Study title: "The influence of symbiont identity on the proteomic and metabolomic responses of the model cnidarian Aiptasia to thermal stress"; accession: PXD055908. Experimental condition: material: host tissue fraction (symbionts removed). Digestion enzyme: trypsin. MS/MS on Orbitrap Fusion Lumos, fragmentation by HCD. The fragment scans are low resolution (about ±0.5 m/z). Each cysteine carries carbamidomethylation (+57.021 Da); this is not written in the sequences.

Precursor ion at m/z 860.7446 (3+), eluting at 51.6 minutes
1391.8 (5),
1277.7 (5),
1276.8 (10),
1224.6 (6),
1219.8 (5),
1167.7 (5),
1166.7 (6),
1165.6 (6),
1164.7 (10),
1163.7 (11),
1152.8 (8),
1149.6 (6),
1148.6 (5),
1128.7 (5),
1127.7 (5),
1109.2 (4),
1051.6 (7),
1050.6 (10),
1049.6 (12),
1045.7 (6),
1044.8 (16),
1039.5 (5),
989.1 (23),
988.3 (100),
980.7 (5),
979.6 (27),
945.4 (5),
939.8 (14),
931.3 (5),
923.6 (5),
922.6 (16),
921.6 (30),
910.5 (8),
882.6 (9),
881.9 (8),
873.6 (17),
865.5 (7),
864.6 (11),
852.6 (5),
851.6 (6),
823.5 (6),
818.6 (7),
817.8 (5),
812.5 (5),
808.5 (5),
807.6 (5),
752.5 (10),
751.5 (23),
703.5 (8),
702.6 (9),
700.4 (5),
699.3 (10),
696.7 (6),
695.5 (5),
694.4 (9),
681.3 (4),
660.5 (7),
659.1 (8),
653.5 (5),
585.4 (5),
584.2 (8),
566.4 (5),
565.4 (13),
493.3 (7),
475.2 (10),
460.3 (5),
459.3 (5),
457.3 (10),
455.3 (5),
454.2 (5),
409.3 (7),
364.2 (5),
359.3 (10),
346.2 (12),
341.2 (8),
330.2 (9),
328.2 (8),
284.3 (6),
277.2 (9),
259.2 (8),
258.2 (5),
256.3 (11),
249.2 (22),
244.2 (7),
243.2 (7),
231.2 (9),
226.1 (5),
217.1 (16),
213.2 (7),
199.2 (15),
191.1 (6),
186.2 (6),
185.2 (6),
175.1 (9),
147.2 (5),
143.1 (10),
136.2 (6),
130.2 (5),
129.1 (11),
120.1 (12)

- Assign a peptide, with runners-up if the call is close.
  #1 EFSELPDQNEDLNKGIGEGVAYR - near certain

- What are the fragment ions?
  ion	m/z
F immonium	120.1
Y immonium	136.2
y1	175.1
a2	249.2
b2-H2O	259.2
b2	277.2
b3-H2O	346.2
b3	364.2
y3	409.3
b4-H2O	475.2
b4	493.3
y5	565.4
y5 isotope	566.4
y6	694.4
y6 isotope	695.5
y7	751.5
y7 isotope	752.5
y8	864.6
y8 isotope	865.5
y16++	881.9
y9	921.6
y9 isotope	922.6
y17++	939.8
y18++	988.3
y19++	1044.8
y10	1049.6
y10 isotope	1050.6
y20++	1109.2
y21++	1152.8
y11	1163.7
y11 isotope	1164.7
y12	1276.8
y12 isotope	1277.7
y13	1391.8